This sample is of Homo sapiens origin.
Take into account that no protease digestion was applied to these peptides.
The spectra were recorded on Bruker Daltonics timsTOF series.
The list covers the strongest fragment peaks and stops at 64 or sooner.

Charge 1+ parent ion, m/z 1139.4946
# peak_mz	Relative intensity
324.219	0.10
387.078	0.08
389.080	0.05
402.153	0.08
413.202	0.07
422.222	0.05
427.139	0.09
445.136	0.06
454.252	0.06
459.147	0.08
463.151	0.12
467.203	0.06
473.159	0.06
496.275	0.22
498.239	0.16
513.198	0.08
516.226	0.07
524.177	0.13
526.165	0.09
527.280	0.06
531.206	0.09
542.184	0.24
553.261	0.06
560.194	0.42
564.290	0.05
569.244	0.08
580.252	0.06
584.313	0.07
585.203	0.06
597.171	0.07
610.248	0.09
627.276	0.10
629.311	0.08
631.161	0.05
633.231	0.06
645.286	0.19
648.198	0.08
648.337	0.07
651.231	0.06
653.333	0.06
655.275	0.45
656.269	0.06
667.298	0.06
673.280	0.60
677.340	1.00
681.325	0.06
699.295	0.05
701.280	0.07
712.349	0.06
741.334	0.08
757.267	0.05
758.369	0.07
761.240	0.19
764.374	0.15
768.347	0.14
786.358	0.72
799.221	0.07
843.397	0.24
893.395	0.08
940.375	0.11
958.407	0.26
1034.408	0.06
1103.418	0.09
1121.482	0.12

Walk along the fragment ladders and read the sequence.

The precursor ion at m/z 1139.4946 carries charge 1+, so its neutral mass is 1138.487 Da.

y ladder as read from the C-terminus, with water plus a proton (19.018) as the base:
y? 467.203: +448.185 = an unresolved gap
y? 677.340: +210.137 = a gap (could be L/I + P, in either order)
y? 764.374: +87.034 = S
Remaining mass between the last y ion and MH+: 375.12 = an unresolved gap

b ions, from the N-terminus, starting at a proton (1.007):
b? 463.151: +462.144 = an unresolved gap
b? 560.194: +97.043 = P
b? 673.280: +113.086 = L/I
b? 786.358: +113.078 = L/I
b? 843.397: +57.039 = G
b? 958.407: +115.010 = D
End of the b ladder to MH+ - H2O: 163.08 = Y

What the steps support is [375.12]SPLLGDY; they leave the rest open. Read L as L or I.

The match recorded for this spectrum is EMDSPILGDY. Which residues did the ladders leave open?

EMD accounts for the 375.12 gap (calc. 375.110).
Its calculated mass is 1138.485 Da, and the precursor gives 1138.487.

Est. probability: 0.99
Ions assigned: {"324.219": "internal PIL", "413.202": "internal DSPI", "463.151": "b4", "467.203": "y4", "496.275": "internal PILGD", "542.184": "b5-H2O", "560.194": "b5", "645.286": "a6", "655.275": "b6-H2O", "656.269": "b6-H2O isotope", "673.280": "b6", "677.340": "y6", "758.369": "a7", "764.374": "y7", "768.347": "b7-H2O", "786.358": "b7", "843.397": "b8", "958.407": "b9", "1121.482": "parent-H2O"}